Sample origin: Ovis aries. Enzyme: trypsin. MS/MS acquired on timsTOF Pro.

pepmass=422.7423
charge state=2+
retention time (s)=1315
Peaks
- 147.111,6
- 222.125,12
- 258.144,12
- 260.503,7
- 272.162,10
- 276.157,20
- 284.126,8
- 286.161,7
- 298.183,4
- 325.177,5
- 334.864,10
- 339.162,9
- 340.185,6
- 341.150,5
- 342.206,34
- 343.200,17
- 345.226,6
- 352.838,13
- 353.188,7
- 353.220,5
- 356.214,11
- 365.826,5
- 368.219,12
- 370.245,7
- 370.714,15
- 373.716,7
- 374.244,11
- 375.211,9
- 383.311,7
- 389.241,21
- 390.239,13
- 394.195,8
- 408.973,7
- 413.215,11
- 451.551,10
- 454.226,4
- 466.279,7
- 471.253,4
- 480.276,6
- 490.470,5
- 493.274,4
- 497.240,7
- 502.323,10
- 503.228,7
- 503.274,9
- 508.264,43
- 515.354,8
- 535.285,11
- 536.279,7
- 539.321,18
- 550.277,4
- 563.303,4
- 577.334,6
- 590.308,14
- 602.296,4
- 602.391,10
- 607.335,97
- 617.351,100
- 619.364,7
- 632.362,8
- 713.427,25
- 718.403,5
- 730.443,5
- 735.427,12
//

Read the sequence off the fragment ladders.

For precursor m/z 422.7423 and charge 2+: neutral mass 843.470 Da.

With water plus a proton (19.018) as the starting point, the y ladder from the C-terminus reads:
y1 147.111: +128.093 = K
y2 276.157: +129.046 = E
y3 389.241: +113.084 = L/I
y4 502.323: +113.082 = L/I
y5 617.351: +115.028 = D
y6 730.443: +113.092 = L/I
Going from the last y ion to the whole peptide (MH+): 114.03 = N

The matching peptide is NIDILEK; 843.470 Da is its calculated mass. The ladders do not distinguish L from I.

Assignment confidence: firm
Peak assignments: 147.11 y_1 | 276.16 y_2 | 389.24 y_3 | 502.32 y_4 | 617.35 y_5 | 730.44 y_6 | 258.14 y_2-18 | 342.21 int IDI